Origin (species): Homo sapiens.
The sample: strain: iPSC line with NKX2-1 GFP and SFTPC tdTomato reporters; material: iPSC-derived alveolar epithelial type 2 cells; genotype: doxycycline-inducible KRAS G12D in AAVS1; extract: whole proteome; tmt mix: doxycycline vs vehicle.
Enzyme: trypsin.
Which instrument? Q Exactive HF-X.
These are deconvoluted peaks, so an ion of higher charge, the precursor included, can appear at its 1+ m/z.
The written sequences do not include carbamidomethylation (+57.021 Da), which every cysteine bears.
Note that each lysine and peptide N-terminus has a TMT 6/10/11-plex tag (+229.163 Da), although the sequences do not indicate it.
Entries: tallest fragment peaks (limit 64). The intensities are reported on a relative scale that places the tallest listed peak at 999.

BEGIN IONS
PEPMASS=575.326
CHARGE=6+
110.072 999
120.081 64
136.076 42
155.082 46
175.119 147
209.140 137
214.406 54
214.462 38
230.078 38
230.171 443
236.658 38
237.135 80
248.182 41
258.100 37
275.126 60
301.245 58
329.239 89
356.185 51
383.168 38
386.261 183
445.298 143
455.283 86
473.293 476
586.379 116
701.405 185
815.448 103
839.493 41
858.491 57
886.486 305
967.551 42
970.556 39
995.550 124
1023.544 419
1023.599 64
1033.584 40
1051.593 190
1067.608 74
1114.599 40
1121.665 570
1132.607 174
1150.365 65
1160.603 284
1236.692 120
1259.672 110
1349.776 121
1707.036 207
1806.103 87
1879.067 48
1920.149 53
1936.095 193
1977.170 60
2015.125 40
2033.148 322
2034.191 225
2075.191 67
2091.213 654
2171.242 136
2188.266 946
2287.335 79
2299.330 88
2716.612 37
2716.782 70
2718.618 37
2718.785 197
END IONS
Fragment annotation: 175.12 y_1, 1121.67 y_7, 1236.69 y_8, 1349.78 y_9, 1707.04 y_10, 1806.10 y_11, 1920.15 y_12, 1977.17 y_13, 2034.19 y_14, 2091.21 y_15, 2188.27 y_16, 2287.34 y_17, 329.24 b_1, 386.26 b_2, 473.29 b_3, 586.38 b_4, 701.41 b_5, 815.45 b_6, 886.49 b_7, 1023.54 b_8, 1160.60 b_9, 1259.67 b_10, 2171.24 y_16-NH3, 455.28 b_3-H2O, 301.25 a_1, 445.30 a_3, 858.49 a_7, 995.55 a_8, 1132.61 a_9, 155.08 internal-PG, 209.14 internal-HV-CO, 230.08 internal-DN, 237.14 internal-HV, 275.13 internal-HH, 383.17 internal-PGGGN, 110.07 H immonium, 120.08 F immonium, 230.17 whole tag
What it could be:
- VGSLDNAHHVPGGGNVKIDSQKLNFR 99%
Calculated mass: 3445.9151 Da; Bonds covered: 20 of 25; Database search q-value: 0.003; From protein: Microtubule-associated protein 2 (MAP2, P11137); Organism: Homo sapiens; Neutral mass: 3445.912 Da